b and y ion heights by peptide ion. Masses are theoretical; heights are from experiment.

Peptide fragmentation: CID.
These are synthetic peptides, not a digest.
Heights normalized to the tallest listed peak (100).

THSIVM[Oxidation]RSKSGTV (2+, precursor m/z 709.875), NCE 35
m=219.134 h=2 = y2
m=239.114 h=45 = b2
m=289.661 h=5 = y6++
m=326.146 h=13 = b3
m=363.187 h=5 = y4
m=421.221 h=22 = b7++
m=439.230 h=14 = b4
m=491.282 h=11 = y5
m=528.785 h=65 = b9++
m=538.298 h=17 = b5
m=572.301 h=29 = b10++
m=578.314 h=22 = y6
m=590.821 h=47 = y11++
m=600.811 h=19 = b11++
m=651.335 h=60 = b12++
m=659.351 h=29 = y12++
m=685.334 h=9 = b6
m=734.416 h=21 = y7
m=841.435 h=8 = b7
m=881.451 h=32 = y8
m=928.467 h=12 = b8
m=980.519 h=43 = y9
m=1056.562 h=17 = b9
m=1093.603 h=29 = y10
m=1143.594 h=2 = b10
m=1180.635 h=100 = y11
m=1200.615 h=2 = b11

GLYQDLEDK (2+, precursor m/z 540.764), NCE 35
m=171.113 h=5 = b2
m=262.140 h=10 = y2
m=334.176 h=9 = b3
m=391.182 h=9 = y3
m=455.711 h=100 = y7++
m=462.235 h=5 = b4
m=504.266 h=7 = y4
m=512.253 h=3 = y8++
m=577.262 h=3 = b5
m=619.293 h=30 = y5
m=690.346 h=7 = b6
m=747.352 h=31 = y6
m=819.388 h=10 = b7
m=910.415 h=47 = y7
m=934.415 h=4 = b8

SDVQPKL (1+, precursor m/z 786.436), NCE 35
m=260.197 h=4 = y2
m=302.135 h=2 = b3
m=357.250 h=100 = y3
m=430.193 h=2 = b4
m=485.308 h=4 = y4
m=527.246 h=3 = b5
m=584.377 h=81 = y5
m=655.341 h=3 = b6

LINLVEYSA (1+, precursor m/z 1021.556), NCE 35
m=454.302 h=4 = b4
m=469.193 h=3 = y4
m=553.371 h=31 = b5
m=681.345 h=3 = y6
m=682.413 h=39 = b6
m=795.388 h=10 = y7
m=845.477 h=74 = b7
m=932.509 h=100 = b8

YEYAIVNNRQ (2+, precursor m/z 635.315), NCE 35
m=293.113 h=33 = b2
m=303.178 h=9 = y2
m=315.670 h=2 = y5++
m=372.212 h=3 = y6++
m=407.730 h=2 = y7++
m=417.220 h=23 = y3
m=456.177 h=37 = b3
m=489.262 h=32 = y8++
m=527.214 h=63 = b4
m=531.263 h=100 = y4
m=553.783 h=12 = y9++
m=562.280 h=27 = b9++
m=630.332 h=38 = y5
m=640.298 h=8 = b5
m=739.366 h=56 = b6
m=743.416 h=77 = y6
m=814.453 h=48 = y7
m=853.409 h=11 = b7
m=967.452 h=4 = b8
m=977.516 h=57 = y8
m=1106.559 h=5 = y9
m=1123.553 h=19 = b9